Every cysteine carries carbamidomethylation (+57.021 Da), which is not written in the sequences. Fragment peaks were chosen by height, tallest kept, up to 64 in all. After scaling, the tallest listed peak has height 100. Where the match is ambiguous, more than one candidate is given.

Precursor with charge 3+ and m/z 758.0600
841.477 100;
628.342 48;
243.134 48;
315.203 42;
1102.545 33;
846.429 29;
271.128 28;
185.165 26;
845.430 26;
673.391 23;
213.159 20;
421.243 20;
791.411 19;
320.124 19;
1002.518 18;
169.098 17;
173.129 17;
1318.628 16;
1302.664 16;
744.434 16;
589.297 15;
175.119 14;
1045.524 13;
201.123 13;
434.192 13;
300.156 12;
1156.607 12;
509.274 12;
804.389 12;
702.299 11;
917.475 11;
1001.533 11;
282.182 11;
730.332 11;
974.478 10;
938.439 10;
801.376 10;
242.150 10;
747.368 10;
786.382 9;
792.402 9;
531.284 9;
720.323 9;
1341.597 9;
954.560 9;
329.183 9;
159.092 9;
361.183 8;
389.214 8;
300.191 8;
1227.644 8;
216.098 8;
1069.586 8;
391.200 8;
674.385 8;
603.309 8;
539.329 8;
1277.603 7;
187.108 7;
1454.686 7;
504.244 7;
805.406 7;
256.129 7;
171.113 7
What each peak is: 315.203 is y3 +PAK; 673.391 is y7; 744.434 is y8 +A; 841.477 is y9 +P; 421.243 is y9++; 954.560 is y10 +L; 1069.586 is y11 +D; 1156.607 is y12 +S; 1227.644 is y13 +A; 320.124 is b3 +FGD; 589.297 is b6 +VGL; 747.368 is b8 +SA; 804.389 is b9 +G; 917.475 is b10 +L; 1045.524 is b11 +Q; 1318.628 is b14 +ASD; 201.123 is y2-NH3; 786.382 is b9-H2O; 216.098 is int SAG; 242.150 is int AGL; 256.129 is int PAS; 282.182 is int LPA; 329.183 is int GLSA
Top candidate: FGDVGLSAGLQASDLPASASLPAK 0.99
Mods: none
Molecular formula: C100H162N26O34
Calculated monoisotopic mass: 2271.1747 Da
Matched intensity: 40%
Bonds covered: 13 of 23
From protein: Amino acid transporter heavy chain SLC3A2 (SLC3A2, P08195)
Protein positions: 569-592
Residues the ladder does not order: F1-D3, V4-L6, S7-A8, S18-L21, P22-K24

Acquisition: The sample was obtained from Homo sapiens. Experimental condition: strain: OVISE; material: cultured cells; genotype: ARID1A mutant with tet-inducible wild-type ARID1A; treatment: vehicle (DMSO); time: 96 h; medium: RPMI 1640 with 10% fetal calf serum. How were the ions fragmented? By HCD.